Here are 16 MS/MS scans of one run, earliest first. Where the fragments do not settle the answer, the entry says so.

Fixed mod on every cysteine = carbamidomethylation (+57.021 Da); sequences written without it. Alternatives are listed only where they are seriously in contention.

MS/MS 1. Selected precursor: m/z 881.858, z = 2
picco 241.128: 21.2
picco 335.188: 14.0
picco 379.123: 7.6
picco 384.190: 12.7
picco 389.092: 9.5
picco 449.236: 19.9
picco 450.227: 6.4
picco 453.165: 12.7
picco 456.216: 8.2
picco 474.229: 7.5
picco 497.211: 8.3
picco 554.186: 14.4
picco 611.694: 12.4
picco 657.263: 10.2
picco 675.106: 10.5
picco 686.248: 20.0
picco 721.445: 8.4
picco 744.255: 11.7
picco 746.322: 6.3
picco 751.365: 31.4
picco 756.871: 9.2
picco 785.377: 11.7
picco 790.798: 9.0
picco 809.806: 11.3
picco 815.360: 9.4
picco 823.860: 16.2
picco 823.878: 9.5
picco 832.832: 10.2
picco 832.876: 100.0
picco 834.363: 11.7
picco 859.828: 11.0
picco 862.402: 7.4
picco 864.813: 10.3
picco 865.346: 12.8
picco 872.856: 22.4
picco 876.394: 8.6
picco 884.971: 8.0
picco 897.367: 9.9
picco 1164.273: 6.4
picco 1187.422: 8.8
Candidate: TRSEGGGT(ph)GESSQGGTSK
Est. probability: 30%
Close rivals: TRSEGGGTGES(ph)SQGGTSK [10%]; TRS(ph)EGGGTGESSQGGTSK [5%]
The fragments leave the site open.
Precursor neutral mass: 1761.701 Da
Peak assignments under the best match: 832.88 is precursor-H3PO4^2, 751.37 is y8, 872.86 is precursor-H2O^2, 241.13 is b2-NH3, 449.24 is y5, 335.19 is y3, 456.22 is b4-H2O, 474.23 is b4, 862.40 is y9-H2O

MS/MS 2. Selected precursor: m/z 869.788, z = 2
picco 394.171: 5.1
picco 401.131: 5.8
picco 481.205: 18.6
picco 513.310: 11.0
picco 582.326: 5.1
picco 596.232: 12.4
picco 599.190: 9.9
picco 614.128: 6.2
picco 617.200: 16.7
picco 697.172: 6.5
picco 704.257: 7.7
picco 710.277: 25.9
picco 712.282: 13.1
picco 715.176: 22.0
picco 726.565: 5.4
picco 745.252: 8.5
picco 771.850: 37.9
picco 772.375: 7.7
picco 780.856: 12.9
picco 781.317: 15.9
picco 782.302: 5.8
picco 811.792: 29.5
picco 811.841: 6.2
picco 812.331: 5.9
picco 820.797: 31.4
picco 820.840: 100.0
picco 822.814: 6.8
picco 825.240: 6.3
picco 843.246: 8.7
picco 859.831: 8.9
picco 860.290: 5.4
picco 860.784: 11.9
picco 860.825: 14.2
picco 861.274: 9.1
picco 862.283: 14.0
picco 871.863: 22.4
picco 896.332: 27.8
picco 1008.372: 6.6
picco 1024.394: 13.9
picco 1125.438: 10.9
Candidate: DTDS(ph)DTQDANDSSCK
Est. probability: 70%
Close rivals: DT(ph)DSDTQDANDSSCK [25%]
The fragments leave the site open.
Precursor neutral mass: 1737.561 Da
Peak assignments under the best match: 820.80 is precursor-H3PO4^2, 896.33 is y8, 710.28 is y6, 715.18 is b6, 481.21 is y4, 617.20 is b6-H3PO4, 781.32 is y7, 1024.39 is y9, 596.23 is y5, 860.78 is precursor-H2O^2, 1125.44 is y10, 861.27 is precursor-NH3^2, 843.25 is b7, 745.25 is b7-H3PO4, 697.17 is b6-H2O, 825.24 is b7-H2O, 614.13 is b5, 401.13 is b4-H3PO4, 860.29 is b8-H3PO4, 394.17 is y3

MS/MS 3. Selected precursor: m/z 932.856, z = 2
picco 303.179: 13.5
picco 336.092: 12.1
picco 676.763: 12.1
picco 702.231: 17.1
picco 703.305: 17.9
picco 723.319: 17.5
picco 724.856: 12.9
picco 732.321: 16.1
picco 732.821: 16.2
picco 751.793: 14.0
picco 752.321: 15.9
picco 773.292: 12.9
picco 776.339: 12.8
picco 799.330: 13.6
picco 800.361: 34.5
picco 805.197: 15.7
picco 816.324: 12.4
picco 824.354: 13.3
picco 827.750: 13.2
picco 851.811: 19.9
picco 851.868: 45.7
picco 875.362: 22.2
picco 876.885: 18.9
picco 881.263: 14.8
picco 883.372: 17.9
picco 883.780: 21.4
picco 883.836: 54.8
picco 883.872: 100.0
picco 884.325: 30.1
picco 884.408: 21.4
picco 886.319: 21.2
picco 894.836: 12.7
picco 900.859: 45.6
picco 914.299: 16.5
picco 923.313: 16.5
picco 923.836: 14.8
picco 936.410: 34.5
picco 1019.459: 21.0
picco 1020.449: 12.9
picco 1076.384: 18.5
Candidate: S(ph)M(ox)SVDETDKSPCEAGR
Est. probability: 50%
Close rivals: SM(ox)SVDET(ph)DKSPCEAGR [20%]; SM(ox)S(ph)VDETDKSPCEAGR [15%]
The fragments leave the site open.
Precursor neutral mass: 1863.697 Da
Peak assignments under the best match: 883.87 is precursor-H3PO4^2, 900.86 is precursor-CH4SO^2, 1019.46 is y9, 723.32 is y13-H2O^2, 732.82 is y13^2 13C, 732.32 is y13^2, 923.84 is precursor-H2O^2, 303.18 is y3, 776.34 is y7

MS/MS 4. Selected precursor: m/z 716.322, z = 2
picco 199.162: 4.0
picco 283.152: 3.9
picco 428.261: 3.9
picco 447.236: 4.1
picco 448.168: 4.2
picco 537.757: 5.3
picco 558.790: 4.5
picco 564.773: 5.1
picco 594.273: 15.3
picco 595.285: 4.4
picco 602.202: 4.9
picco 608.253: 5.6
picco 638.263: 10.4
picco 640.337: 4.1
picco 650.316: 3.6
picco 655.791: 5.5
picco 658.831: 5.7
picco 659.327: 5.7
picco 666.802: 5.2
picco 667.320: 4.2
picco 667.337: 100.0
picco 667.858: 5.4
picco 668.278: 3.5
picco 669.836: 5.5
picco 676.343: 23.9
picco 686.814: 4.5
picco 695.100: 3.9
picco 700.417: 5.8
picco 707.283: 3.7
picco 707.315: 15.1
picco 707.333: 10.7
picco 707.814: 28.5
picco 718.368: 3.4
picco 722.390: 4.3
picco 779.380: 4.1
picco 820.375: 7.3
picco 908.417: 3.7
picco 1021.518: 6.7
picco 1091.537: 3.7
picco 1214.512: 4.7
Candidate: RSS(ph)LNSISSSDAK
Est. probability: 50%
Close rivals: RS(ph)SLNSISSSDAK [35%]
The fragments leave the site open.
Precursor neutral mass: 1430.629 Da
Peak assignments under the best match: 667.34 is precursor-H3PO4^2, 707.81 is precursor-NH3^2, 594.27 is y6, 707.32 is precursor-H2O^2, 638.26 is b5, 820.38 is b7-H2O, 1021.52 is y10, 1214.51 is b11, 707.28 is b6-H2O, 908.42 is y9

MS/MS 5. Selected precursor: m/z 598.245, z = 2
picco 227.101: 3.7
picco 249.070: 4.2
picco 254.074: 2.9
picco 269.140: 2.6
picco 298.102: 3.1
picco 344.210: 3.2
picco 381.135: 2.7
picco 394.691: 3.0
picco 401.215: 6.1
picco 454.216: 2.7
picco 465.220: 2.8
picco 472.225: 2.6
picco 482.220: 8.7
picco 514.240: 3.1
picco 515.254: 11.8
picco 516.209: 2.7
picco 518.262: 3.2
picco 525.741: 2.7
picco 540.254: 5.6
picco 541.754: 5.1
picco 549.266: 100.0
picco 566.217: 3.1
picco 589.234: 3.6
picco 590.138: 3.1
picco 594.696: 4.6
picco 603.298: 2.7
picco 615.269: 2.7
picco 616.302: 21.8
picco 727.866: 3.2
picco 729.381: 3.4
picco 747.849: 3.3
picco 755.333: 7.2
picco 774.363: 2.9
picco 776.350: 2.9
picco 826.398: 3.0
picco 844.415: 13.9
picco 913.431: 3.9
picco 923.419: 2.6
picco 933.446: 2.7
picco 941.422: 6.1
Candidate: S(ph)PSDLTNPER
Est. probability: 80%
Close rivals: SPS(ph)DLTNPER [15%]
The fragments leave the site open.
Precursor neutral mass: 1194.475 Da
Peak assignments under the best match: 549.27 is precursor-H3PO4^2, 616.30 is y5, 844.42 is y7, 515.25 is y4, 482.22 is b5-H3PO4, 401.22 is y3, 913.43 is y8-H2O, 227.10 is internal PE, 729.38 is y6, 826.40 is y7-H2O, 923.42 is b9-H3PO4

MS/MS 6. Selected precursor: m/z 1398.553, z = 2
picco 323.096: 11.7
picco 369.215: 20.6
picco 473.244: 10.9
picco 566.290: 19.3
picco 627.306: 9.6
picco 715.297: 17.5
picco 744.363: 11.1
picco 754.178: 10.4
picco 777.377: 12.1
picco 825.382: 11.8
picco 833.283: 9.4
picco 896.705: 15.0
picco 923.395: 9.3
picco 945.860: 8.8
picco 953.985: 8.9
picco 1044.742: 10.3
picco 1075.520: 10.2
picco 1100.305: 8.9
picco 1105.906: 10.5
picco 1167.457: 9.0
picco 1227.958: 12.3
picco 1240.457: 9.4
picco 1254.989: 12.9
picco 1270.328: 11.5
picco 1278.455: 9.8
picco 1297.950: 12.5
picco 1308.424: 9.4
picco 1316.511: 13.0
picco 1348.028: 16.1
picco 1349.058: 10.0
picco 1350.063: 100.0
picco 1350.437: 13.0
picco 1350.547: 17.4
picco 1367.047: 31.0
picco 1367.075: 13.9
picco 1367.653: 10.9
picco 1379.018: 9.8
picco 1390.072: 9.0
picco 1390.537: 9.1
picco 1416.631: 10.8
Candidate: KLSSNCSGVEGDVT(ph)DEDEGAEM(ox)SQR
Est. probability: 20%
Close rivals: KLSS(ph)NCSGVEGDVTDEDEGAEM(ox)SQR [15%]; KLS(ph)SNCSGVEGDVTDEDEGAEM(ox)SQR [15%]; KLSSNCS(ph)GVEGDVTDEDEGAEM(ox)SQR [10%]
The fragments leave the site open.
Precursor neutral mass: 2795.091 Da
Peak assignments under the best match: 473.24 is y4-CH4SO, 1416.63 is b14-H3PO4, 923.40 is y8, 1167.46 is y10

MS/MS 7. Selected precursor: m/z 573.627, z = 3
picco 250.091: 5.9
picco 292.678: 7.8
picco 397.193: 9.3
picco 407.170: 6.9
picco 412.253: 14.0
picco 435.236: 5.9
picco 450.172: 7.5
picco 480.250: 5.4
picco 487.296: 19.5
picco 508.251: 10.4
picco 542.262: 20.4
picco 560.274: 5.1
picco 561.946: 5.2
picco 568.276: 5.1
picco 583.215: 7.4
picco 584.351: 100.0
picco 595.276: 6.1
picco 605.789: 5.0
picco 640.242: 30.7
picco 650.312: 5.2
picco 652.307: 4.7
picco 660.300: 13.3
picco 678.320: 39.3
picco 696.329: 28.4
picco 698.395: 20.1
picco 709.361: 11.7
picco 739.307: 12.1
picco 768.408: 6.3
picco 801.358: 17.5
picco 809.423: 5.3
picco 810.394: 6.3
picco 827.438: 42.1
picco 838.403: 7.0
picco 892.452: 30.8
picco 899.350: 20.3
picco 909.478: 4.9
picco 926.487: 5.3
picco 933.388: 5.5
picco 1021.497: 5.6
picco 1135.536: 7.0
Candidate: TLSPGKENVSALDMEK
Est. probability: 90%
Close rivals: -
Mods: none
Chemical formula: C72H123N19O27S
Matched intensity: 41%
Precursor neutral mass: 1717.859 Da
Stretches of unproven order: L2-S3, P4-K6, E7-N8, S10-K16
Peak assignments: 584.35 is b6, 827.44 is b8, 892.45 is y8, 709.36 is y13^2, 397.19 is y7^2, 292.68 is b6^2, 1135.54 is y10, 810.39 is b8-NH3, 926.49 is b9, 809.42 is y15^2, 568.28 is y10^2, 909.48 is b9-NH3

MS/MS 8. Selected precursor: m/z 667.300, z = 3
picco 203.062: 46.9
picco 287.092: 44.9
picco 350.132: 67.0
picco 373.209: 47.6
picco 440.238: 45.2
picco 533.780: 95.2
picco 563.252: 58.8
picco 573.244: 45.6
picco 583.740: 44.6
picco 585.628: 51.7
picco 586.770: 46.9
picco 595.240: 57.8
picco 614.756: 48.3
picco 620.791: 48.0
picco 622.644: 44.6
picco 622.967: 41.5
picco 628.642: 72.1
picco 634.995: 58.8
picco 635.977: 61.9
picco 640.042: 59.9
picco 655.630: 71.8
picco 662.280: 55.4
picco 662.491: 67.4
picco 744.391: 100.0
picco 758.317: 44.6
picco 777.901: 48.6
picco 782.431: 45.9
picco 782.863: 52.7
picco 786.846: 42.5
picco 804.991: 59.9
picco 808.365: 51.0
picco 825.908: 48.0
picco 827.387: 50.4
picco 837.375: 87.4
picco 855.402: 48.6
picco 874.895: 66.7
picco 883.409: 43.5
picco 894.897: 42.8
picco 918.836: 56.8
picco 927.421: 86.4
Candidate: FSDSTSKT(ph)PPQEELPTR
Est. probability: 25%
Close rivals: FSDSTS(ph)KTPPQEELPTR [25%]; FSDS(ph)TSKTPPQEELPTR [20%]; FSDST(ph)SKTPPQEELPTR [10%]
The fragments leave the site open.
Precursor neutral mass: 1998.878 Da
Peak assignments under the best match: 744.39 is y6, 533.78 is y9^2, 350.13 is b3, 874.90 is y15-NH3^2, 883.41 is y15^2

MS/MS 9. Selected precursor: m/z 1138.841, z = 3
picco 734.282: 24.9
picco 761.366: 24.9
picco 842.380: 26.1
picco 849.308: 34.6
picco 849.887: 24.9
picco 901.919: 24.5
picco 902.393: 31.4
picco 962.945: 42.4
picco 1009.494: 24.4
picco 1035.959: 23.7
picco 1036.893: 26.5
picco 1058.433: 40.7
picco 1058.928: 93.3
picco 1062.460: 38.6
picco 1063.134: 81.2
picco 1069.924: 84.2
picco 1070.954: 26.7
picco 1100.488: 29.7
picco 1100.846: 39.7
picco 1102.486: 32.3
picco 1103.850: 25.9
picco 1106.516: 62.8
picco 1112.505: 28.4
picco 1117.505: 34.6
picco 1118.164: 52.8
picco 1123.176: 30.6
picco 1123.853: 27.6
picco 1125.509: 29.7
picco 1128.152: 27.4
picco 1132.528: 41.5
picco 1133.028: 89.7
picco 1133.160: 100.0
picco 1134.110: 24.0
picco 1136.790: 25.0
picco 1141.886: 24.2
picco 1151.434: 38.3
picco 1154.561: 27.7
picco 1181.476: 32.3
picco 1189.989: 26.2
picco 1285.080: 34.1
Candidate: TQHS(ph)SLDQSSPPQSGVSTSYNHPVLGM(ox)YDAK
Est. probability: 30%
Close rivals: TQHSS(ph)LDQSSPPQSGVSTSYNHPVLGM(ox)YDAK [15%]; T(ph)QHSSLDQSSPPQSGVSTSYNHPVLGM(ox)YDAK [10%]
The fragments leave the site open.
Precursor neutral mass: 3413.501 Da
Peak assignments under the best match: 1133.16 is precursor-NH3^3, 1133.03 is y21^2 13C, 1132.53 is y21^2, 1062.46 is y29^3, 1151.43 is b10, 849.31 is b7, 734.28 is b6, 849.89 is y15^2, 1009.49 is y9

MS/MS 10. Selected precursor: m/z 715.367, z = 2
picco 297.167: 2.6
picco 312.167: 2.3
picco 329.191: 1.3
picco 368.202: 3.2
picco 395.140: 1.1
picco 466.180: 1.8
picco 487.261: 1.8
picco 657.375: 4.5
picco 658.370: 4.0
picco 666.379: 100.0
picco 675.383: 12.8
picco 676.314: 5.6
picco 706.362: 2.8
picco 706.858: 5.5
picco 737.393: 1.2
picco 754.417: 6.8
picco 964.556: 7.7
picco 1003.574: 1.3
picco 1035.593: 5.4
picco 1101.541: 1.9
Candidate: RAS(ph)APLPGLSAPGR
Est. probability: 90%
Close rivals: -
Mods: phosphorylation on S3
Chemical formula: C58H101N20O20P
Matched intensity: 88%
Precursor neutral mass: 1428.719 Da
Stretches of unproven order: R1-S3, P5-L6, P7-L9, S10-A11, P12-R14
Peak assignments: 666.38 is precursor-H3PO4^2, 964.56 is y10, 754.42 is y8, 676.31 is b6, 706.86 is precursor-NH3^2, 1035.59 is y11, 368.20 is b4-H3PO4, 706.36 is precursor-H2O^2, 297.17 is b3-H3PO4, 312.17 is y3-NH3, 1101.54 is b11, 466.18 is b4, 487.26 is y5, 1003.57 is b11-H3PO4, 329.19 is y3, 737.39 is y8-NH3, 395.14 is b3

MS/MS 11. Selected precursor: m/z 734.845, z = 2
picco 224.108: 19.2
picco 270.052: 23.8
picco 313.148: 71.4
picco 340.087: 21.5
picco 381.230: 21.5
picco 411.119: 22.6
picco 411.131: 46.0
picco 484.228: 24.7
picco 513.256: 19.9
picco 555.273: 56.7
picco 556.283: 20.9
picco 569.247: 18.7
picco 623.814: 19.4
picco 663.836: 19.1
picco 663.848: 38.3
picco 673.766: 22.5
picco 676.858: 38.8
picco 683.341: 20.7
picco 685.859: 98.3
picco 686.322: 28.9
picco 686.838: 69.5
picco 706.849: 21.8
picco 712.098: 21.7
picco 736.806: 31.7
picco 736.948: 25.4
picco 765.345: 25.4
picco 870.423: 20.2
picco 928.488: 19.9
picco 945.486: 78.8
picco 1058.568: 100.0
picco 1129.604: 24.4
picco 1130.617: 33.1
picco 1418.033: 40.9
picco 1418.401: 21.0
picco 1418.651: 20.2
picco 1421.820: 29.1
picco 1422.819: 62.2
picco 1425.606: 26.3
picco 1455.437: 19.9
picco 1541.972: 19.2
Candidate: S(ph)TAALEEDAQILK
Est. probability: 75%
Close rivals: ST(ph)AALEEDAQILK [15%]
The fragments leave the site open.
Precursor neutral mass: 1467.675 Da
Peak assignments under the best match: 1058.57 is y9, 685.86 is precursor-H3PO4^2, 945.49 is y8, 313.15 is b4-H3PO4, 555.27 is b6-H3PO4, 411.13 is b4, 1130.62 is y10 13C, 1129.60 is y10, 340.09 is b3

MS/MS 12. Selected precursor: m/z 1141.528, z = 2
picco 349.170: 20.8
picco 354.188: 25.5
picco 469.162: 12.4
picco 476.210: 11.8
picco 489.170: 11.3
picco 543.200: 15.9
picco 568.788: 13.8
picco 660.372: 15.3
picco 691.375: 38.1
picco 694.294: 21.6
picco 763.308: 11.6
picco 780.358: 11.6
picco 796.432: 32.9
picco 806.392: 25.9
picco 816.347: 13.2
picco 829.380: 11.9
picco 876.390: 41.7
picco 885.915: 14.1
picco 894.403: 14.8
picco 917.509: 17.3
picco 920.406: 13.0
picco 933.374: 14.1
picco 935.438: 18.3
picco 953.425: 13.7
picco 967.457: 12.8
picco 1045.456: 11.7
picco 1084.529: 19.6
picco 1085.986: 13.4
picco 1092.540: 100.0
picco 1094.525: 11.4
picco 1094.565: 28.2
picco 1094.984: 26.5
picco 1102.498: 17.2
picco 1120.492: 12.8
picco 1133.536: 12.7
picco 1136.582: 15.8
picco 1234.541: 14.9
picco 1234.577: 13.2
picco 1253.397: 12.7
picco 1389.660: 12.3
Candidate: RS(ph)QELSLPQDLEDTQLSDK
Est. probability: 90%
Close rivals: -
Mods: phosphorylation on S2
Chemical formula: C91H153N26O40P
Matched intensity: 55%
Precursor neutral mass: 2281.041 Da
Stretches of unproven order: R1-L5, S6-L7, P8-D10, T14-L16, S17-K19
Peak assignments: 1092.54 is precursor-H3PO4^2, 876.39 is b7-H2O, 691.38 is y6, 796.43 is b7-H3PO4, 806.39 is y7, 354.19 is b3-H3PO4, 694.29 is b5, 349.17 is y3, 935.44 is y8, 1102.50 is b9-NH3, 1136.58 is b10-H3PO4, 1234.54 is b10, 894.40 is b7, 568.79 is b10-H3PO4^2, 967.46 is b16^2, 763.31 is b6-H2O

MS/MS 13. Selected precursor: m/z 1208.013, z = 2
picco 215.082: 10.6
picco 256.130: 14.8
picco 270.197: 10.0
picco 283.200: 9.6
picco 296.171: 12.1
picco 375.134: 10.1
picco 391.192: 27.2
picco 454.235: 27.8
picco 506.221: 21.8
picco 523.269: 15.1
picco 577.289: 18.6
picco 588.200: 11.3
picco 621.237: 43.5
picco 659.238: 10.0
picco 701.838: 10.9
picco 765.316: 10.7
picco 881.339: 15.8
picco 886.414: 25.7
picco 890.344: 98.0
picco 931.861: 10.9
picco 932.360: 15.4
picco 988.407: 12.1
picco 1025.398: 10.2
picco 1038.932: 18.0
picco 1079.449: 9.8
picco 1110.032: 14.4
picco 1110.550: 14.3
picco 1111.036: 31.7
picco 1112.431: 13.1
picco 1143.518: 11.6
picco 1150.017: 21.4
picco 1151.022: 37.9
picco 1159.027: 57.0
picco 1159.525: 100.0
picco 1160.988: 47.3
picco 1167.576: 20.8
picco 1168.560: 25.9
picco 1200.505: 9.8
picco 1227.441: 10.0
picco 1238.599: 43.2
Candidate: RLS(ph)DS(ph)PVFDAPPSPPDSLSDR
Est. probability: 90%
Close rivals: -
Mods: phosphorylation on S3 and phosphorylation on S5
Chemical formula: C97H153N27O41P2
Matched intensity: 40%
Precursor neutral mass: 2414.011 Da
Stretches of unproven order: R1-L2, S3-D9, P11-S13, P14-D16, S17-R21
Peak assignments: 1159.53 is precursor-H3PO4^2 13C, 1159.03 is precursor-H3PO4^2, 621.24 is b5-H3PO4, 1238.60 is y12, 454.24 is b4-H3PO4, 886.41 is y8, 1167.58 is y11, 577.29 is y5, 1112.43 is b20-NH3^2, 765.32 is b13^2, 270.20 is b2, 1079.45 is b9-H3PO4

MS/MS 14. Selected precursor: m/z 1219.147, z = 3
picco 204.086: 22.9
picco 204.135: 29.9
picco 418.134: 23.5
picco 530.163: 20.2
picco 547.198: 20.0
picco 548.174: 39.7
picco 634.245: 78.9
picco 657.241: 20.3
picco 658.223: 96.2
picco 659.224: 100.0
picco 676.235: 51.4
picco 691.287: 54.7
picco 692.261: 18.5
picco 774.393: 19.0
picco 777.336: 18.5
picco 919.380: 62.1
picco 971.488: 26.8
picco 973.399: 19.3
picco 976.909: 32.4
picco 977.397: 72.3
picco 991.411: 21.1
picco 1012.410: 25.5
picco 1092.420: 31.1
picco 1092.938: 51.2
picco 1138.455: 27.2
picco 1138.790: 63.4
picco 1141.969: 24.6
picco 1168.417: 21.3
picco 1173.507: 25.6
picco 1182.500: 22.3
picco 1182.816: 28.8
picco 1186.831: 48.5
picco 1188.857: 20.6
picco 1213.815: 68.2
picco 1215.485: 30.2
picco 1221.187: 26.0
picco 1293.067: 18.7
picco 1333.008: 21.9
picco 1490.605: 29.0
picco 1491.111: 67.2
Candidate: DQCGSQPWDNNAVCADPCSLIPT(ph)PDKEDDDR
Est. probability: 85%
Close rivals: -
Mods: phosphorylation on T23
Chemical formula: C144H220N43O61PS3
Matched intensity: 38%
Precursor neutral mass: 3654.419 Da
Stretches of unproven order: D1-S5, P7-A12, P17-I21, P22-D25, K26-R31
Peak assignments: 658.22 is b6-H2O, 634.25 is y10^2, 1491.11 is y25^2 13C, 919.38 is y15^2, 676.24 is b6, 548.17 is b5, 976.91 is y16^2, 1092.42 is y18^2, 1490.61 is y25^2, 1012.41 is y17^2, 1141.97 is y19^2, 530.16 is b5-H2O, 777.34 is y6

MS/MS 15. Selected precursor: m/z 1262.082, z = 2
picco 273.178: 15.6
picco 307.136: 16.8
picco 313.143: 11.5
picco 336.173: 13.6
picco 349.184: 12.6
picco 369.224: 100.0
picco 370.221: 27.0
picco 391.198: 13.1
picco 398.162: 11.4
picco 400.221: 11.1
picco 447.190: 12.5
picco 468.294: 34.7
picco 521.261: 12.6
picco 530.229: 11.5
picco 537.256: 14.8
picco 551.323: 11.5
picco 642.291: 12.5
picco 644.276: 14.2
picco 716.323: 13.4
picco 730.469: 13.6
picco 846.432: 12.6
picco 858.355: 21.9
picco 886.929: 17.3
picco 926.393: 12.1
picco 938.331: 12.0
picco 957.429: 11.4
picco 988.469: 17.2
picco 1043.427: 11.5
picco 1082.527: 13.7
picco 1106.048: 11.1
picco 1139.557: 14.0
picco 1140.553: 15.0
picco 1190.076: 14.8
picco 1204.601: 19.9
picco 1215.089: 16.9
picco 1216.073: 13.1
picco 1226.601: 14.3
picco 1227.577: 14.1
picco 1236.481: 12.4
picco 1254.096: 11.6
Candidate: ESPFSTSAS(ph)PLLSGSQHFDVPPR
Est. probability: 30%
Close rivals: ES(ph)PFSTSASPLLSGSQHFDVPPR [20%]; ESPFSTS(ph)ASPLLSGSQHFDVPPR [20%]; ESPFS(ph)TSASPLLSGSQHFDVPPR [10%]
The fragments leave the site open.
Precursor neutral mass: 2522.149 Da
Peak assignments under the best match: 369.22 is y3, 468.29 is y4, 988.47 is y18^2, 1140.55 is y10 13C, 1226.60 is y11, 1139.56 is y10, 1082.53 is y9, 530.23 is b5-H2O

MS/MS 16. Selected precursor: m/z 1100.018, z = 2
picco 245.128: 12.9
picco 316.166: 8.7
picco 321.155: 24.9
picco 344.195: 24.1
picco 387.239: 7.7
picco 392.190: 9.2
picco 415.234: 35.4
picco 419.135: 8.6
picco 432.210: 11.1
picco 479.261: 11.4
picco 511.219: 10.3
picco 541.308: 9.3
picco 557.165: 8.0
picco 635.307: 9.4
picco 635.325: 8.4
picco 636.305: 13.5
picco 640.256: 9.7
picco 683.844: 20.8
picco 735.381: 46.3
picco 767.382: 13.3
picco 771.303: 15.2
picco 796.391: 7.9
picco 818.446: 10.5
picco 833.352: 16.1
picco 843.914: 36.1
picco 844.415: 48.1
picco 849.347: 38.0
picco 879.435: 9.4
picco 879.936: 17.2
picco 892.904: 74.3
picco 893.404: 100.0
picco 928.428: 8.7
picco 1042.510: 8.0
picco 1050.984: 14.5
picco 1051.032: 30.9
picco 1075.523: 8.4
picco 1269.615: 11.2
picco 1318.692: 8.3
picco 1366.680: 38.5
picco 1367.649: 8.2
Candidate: VPFAPGPS(ph)PPPLLGNMDQER
Est. probability: 90%
Close rivals: -
Mods: phosphorylation on S8
Chemical formula: C95H148N25O31PS
Matched intensity: 75%
Precursor neutral mass: 2198.021 Da
Stretches of unproven order: V1-F3, P5-S8, G14-R20
Peak assignments: 893.40 is y16^2 13C, 892.90 is y16^2, 844.42 is y16-H3PO4^2 13C, 735.38 is b8-H3PO4, 1366.68 is y12, 849.35 is y7, 843.91 is y16-H3PO4^2, 415.23 is b4, 1051.03 is precursor-H3PO4^2, 344.20 is b3, 683.84 is y12^2, 879.94 is y17-H3PO4^2 13C, 833.35 is b8, 245.13 is internal PF, 1269.62 is y11, 879.44 is y17-H3PO4^2, 928.43 is y17^2, 316.17 is internal PFA, 419.14 is internal PGPS(ph), 635.33 is y11^2, 1075.52 is y9, 387.24 is a4

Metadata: The sample under study is from Homo sapiens. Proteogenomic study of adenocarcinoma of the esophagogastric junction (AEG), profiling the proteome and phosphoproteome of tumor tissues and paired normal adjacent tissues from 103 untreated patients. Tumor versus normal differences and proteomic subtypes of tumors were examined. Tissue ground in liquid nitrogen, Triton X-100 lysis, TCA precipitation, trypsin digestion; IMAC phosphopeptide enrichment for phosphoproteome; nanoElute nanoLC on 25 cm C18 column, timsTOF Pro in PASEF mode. The digestion used trypsin.